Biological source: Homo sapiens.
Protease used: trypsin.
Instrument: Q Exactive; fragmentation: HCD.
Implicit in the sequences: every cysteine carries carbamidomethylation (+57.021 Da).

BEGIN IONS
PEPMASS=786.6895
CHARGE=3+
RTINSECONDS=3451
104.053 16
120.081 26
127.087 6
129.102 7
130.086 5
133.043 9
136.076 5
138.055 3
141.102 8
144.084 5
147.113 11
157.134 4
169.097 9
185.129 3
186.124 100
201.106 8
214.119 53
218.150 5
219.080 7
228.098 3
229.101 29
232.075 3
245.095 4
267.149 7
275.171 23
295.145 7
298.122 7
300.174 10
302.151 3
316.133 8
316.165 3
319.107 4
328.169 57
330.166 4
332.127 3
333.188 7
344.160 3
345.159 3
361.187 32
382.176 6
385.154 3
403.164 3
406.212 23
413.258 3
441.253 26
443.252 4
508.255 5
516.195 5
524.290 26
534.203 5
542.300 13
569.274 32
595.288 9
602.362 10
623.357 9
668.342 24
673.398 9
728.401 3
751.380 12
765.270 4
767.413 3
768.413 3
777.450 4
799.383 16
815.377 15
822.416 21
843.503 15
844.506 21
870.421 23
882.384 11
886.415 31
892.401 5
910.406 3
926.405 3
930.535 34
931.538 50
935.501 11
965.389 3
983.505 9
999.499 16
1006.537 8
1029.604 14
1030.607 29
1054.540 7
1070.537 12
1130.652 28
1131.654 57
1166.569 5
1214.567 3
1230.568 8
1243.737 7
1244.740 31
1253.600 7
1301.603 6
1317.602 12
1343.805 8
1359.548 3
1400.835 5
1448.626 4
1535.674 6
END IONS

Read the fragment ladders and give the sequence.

At charge 3+, a precursor m/z of 786.6895 gives a neutral mass of 2357.047 Da.

y series | from C-terminus | start H2O + H+ (19.018):
y1 147.113: +128.095 = K
y2 218.150: +71.037 = A
y3 275.171: +57.021 = G
y4 406.212: +131.041 = M
y5 569.274: +163.062 = Y
y6 668.342: +99.068 = V
y7 815.377: +147.035 = M(+15.99)
y8 886.415: +71.038 = A
y9 999.499: +113.084 = L/I
y10 1070.537: +71.038 = A
y11 1230.568: +160.031 = C(+57.02)
y12 1317.602: +87.034 = S
y14 1535.674: +218.072 = maybe A + M(+15.99), or M + S; order not shown
Remaining mass between the last y ion and MH+: 822.38 = a gap that this step does not resolve

In the b series, reading runs from the N-terminus and begins at a proton (1.007):
b2 214.119: +213.112 = maybe G + R, or N + V; order not shown
b3 361.187: +147.068 = F
b4 508.255: +147.068 = F
b5 595.288: +87.033 = S
b(n) 910.406: +315.118 = maybe E + W; order not shown
b(n) 1359.548: +449.142 = a gap that this step does not resolve

b 595.288 plus y 1535.674 differs from the neutral mass plus two protons by 228.10 = maybe D + L/I, or E + V, or M + P, or N + N; order not shown
b 910.406 plus y 1535.674 differs from the neutral mass plus two protons by 87.02 = S
b 910.406 plus y 1317.602 differs from the neutral mass plus two protons by 131.05 = M

Combined: [213.112 Da]FFS[228.10 Da]SMSCALAM[+15.9949]VYMGAK. These steps give only the mass of each gap. Mass does not tell L from I, so L stands for either.

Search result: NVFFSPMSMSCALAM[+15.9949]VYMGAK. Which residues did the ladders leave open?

213.112 Da is NV, whose residues add up to 213.111.
228.10 Da is PM, whose residues add up to 228.093.
Calculated mass 2357.039 Da; observed 2357.047 Da.

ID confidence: very strong, 98%
Peaks accounted for: 104.053 (immonium M) | 120.081 (immonium F) | 129.102 (y1-H2O+) | 130.086 (y1-NH3+) | 133.043 (immonium C(cam)) | 136.076 (immonium Y) | 147.113 (y1+) | 186.124 (a2+) | 214.119 (b2+) | 218.150 (y2+) | 275.171 (y3+) | 298.122 (SPM-H2O internal) | 316.133 (SPM internal) | 319.107 (SCA internal) | 333.188 (a3+) | 344.160 (b3-NH3+) | 345.159 (CAL internal) | 361.187 (b3+) | 382.176 (FFS internal) | 403.164 (SPMS internal) | 406.212 (y4+) | 508.255 (b4+) | 534.203 (PMSMS internal) | 569.274 (y5+) | 595.288 (b5+) | 668.342 (y6+) | 751.380 (y7-CH4SO+) | 815.377 (y7+) | 822.416 (y8-CH4SO+) | 882.384 (y16++) | 886.415 (y8+) | 892.401 (b8-H2O+) | 910.406 (b8+) | 935.501 (y9-CH4SO+) | 999.499 (y9+) | 1006.537 (y10-CH4SO+) | 1070.537 (y10+) | 1166.569 (y11-CH4SO+) | 1230.568 (y11+) | 1253.600 (y12-CH4SO+) | 1317.602 (y12+) | 1359.548 (b12+) | 1535.674 (y14+)